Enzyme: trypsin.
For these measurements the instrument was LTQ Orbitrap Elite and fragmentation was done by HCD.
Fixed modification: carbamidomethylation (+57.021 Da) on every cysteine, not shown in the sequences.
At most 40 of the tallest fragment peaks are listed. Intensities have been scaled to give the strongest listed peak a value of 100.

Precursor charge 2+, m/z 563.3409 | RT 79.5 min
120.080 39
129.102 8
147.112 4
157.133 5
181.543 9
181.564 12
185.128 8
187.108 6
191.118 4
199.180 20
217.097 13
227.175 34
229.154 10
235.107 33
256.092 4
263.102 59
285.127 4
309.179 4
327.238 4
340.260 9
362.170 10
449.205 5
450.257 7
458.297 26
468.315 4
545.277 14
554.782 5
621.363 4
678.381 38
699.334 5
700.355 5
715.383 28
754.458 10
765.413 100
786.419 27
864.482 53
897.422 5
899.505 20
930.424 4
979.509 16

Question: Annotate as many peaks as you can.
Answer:
ion	m/z
a2	199.180
b2	227.175
b3	340.260
y9^2+	450.257
b5	468.315
y5	545.277
y7	715.383
y8	786.419
y9	899.505

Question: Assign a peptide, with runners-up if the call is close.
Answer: LLLAGLQNAGR
Confidence: 99%